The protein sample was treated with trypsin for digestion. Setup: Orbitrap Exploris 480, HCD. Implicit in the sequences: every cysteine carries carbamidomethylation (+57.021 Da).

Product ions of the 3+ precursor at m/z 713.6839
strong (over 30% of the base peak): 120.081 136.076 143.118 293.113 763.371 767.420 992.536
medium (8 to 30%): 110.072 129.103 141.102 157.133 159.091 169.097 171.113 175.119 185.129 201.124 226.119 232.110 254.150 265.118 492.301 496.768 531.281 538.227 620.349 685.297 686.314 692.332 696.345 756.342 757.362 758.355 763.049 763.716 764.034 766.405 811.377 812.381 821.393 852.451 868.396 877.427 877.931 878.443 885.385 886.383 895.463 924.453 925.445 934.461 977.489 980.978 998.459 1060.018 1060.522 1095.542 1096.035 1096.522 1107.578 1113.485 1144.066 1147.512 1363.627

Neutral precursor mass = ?
The value is 2138.030 Da, the product of (m/z − 1.00728) and 3.

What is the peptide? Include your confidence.
VPSCLEAFQDPQFQGLFR (prob. 99%)

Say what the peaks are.
120.081 -> Imm-F, 992.536 -> y8, 767.420 -> y6, 757.362 -> b7, 496.768 -> y8++, 175.119 -> y1, 1147.512 -> b10, 620.349 -> y5, 686.314 -> b6, 878.443 -> y7-NH3, 492.301 -> y4, 895.463 -> y7, 1107.578 -> y9

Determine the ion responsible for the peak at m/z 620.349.
Peak m/z 620.349 -> y5: the last 5 residues (QGLFR), charge 1+.

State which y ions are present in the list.
y1, y4, y5, y6, y7, y8 and y9.

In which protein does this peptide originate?
AP-5 complex subunit zeta-1 (Ap5z1, Q3U829), residues 502 to 519 (not unique: other genes encoding it, 1).

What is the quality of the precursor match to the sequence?
The computed m/z is 713.6824; the error is therefore +2.0 ppm.